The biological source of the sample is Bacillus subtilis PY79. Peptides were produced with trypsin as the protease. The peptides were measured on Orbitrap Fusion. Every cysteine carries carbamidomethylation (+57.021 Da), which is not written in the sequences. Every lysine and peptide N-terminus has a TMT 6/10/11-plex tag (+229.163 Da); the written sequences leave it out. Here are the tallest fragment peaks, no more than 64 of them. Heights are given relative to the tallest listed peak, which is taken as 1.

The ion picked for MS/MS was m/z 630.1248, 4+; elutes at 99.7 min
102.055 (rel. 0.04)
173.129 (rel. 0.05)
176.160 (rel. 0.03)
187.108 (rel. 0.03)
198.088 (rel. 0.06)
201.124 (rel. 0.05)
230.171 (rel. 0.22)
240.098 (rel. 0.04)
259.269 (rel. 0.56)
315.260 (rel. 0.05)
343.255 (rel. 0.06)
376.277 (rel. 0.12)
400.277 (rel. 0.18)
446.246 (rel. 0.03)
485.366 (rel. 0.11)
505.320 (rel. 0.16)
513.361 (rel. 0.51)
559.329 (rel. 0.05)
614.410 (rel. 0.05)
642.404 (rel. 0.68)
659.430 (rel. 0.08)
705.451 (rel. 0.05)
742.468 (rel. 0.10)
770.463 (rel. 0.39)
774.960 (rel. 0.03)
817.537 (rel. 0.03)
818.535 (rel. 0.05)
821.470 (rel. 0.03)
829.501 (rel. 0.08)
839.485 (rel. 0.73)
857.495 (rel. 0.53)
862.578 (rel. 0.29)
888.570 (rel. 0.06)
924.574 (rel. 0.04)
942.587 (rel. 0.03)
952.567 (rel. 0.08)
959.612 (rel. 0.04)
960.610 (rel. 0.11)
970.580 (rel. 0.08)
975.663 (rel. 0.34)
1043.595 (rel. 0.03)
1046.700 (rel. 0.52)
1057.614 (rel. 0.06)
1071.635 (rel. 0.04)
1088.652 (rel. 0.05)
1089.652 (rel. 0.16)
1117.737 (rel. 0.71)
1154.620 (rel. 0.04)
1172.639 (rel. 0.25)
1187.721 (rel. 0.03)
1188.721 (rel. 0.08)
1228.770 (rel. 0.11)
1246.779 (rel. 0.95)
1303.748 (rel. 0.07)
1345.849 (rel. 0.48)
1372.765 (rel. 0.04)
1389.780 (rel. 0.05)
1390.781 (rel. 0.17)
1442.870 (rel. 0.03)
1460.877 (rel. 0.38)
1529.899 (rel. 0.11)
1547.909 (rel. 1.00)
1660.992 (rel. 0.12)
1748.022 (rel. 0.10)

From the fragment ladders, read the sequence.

Neutral mass 2516.470 Da (precursor m/z 630.1248, 4+).

The y ions, taken from the C-terminus, build up from water plus a proton (19.018):
y1 376.277: +357.259 = K(+229.16)
y2 505.320: +129.043 = E
y3 862.578: +357.258 = K(+229.16)
y4 975.663: +113.085 = L/I
y5 1046.700: +71.037 = A
y6 1117.737: +71.037 = A
y7 1246.779: +129.042 = E
y8 1345.849: +99.070 = V
y9 1460.877: +115.028 = D
y10 1547.909: +87.032 = S
y11 1660.992: +113.083 = L/I
y12 1748.022: +87.030 = S
Going from the last y ion to the whole peptide (MH+): 769.46 = unidentified residues

b series, reading in from the N-terminus, initial value a proton (1.007):
b1 343.255: +342.248 = L/I with the terminal +229.16
b2 400.277: +57.022 = G
b3 513.361: +113.084 = L/I
b4 642.404: +129.043 = E
b5 770.463: +128.059 = Q
b6 857.495: +87.032 = S
b7 970.580: +113.085 = L/I
b8 1057.614: +87.034 = S
b9 1172.639: +115.025 = D

Match: IGIEQSLSDVEAALKEK, calculated mass 2516.467 Da. These steps cannot tell L from I.

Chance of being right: 0.99
Identified fragments: 1547.909 is y10+; 1246.779 is y7+; 839.485 is b6-H2O+; 1117.737 is y6+; 642.404 is b4+; 857.495 is b6+; 1046.700 is y5+; 513.361 is b3+; 1345.849 is y8+; 770.463 is b5+; 1460.877 is y9+; 975.663 is y4+; 862.578 is y3+; 1172.639 is b9+; 230.171 is whole tag; 400.277 is b2+; 505.320 is y2+; 376.277 is y1+; 1660.992 is y11+; 1228.770 is y7-H2O+; 485.366 is a3+; 1529.899 is y10-H2O+; 742.468 is a5+; 1748.022 is y12+; 970.580 is b7+; 829.501 is a6+; 952.567 is b7-H2O+; 343.255 is b1+; 1057.614 is b8+; 614.410 is a4+; 173.129 is int SL-CO; 201.124 is int SL; 315.260 is a1+; 1154.620 is b9-H2O+; 102.055 is immonium E; 942.587 is a7+; 1442.870 is y9-H2O+